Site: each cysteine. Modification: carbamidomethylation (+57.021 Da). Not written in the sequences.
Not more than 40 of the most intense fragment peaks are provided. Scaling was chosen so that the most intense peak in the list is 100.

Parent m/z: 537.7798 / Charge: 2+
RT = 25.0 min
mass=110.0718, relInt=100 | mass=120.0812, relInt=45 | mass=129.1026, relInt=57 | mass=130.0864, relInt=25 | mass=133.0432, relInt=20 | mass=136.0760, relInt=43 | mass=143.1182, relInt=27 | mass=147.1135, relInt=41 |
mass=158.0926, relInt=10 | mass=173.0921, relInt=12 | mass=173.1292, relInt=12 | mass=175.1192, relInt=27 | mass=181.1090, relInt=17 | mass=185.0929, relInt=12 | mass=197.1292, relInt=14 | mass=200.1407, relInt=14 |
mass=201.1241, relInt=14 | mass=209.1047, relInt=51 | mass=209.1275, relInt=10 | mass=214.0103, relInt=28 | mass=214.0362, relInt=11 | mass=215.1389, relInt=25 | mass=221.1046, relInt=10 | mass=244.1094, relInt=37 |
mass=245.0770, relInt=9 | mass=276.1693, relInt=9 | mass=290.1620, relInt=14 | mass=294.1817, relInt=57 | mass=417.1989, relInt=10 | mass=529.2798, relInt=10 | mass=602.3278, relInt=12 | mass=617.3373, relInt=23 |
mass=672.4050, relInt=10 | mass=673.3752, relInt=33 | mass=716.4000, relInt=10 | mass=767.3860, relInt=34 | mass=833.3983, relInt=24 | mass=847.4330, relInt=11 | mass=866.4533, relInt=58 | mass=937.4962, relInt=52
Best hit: HAVACFLTR
Confidence: 0.99
Theoretical neutral mass: 1073.5440 Da
Error: +0.9 ppm
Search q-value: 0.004
Peak annotations: imm H 110.07, y7 866.45, y8 937.50, b2 209.10, imm F 120.08, y6 767.39, y1 175.12, int(LT) 215.14, imm C(cam) 133.04, a2 181.11, b3-18 290.16, int(LT-18) 197.13, y1-17 158.09, y2 276.17

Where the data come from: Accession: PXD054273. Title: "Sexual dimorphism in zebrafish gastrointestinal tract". The specimen is from Danio rerio. Label-free proteomics of the zebrafish gastrointestinal tract to identify proteins underlying sexual dimorphism in digestion, absorption and drug metabolism. Experimental condition: material: gastrointestinal tract. Protein cleavage by trypsin. MS2 spectra: HCD, acquired on Q Exactive HF.